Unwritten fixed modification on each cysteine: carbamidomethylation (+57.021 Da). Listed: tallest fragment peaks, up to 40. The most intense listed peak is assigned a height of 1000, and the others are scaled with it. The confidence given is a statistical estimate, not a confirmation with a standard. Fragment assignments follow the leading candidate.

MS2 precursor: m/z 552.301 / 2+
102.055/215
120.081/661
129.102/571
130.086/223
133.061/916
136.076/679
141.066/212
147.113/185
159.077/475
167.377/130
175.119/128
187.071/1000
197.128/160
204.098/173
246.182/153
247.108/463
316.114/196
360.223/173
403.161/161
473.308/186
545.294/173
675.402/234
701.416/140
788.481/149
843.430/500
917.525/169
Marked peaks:
ion	m/z
imm(E)	102.055
y1-H2O	129.102
y1-NH3	130.086
y1	147.113
a2	159.077
b2	187.071
b3	316.114
y5-NH3	545.294
y6	675.402
y7	788.481
y8	917.525
What it could be:
* GEELLQSLSK	0.90
Elemental formula: C47H82N12O18
Theoretical neutral mass: 1102.5870 Da
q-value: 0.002
Source protein: Stalled ribosome sensor GCN1 (Gcn1, E9PVA8)
Protein's organism: Mus musculus
Order taken from the database: G1-E2, L5-S9

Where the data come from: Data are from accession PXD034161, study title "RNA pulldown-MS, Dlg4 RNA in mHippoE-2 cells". Organism: Mus musculus. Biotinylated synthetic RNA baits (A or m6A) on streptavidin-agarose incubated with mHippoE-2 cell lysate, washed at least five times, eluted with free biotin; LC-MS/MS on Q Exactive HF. The sample: strain: mHippoE-2; material: hippocampal cell line lysate; extract: RNA pulldown, streptavidin-agarose, biotin elution. Protease: trypsin. For these measurements the instrument was Q Exactive HF.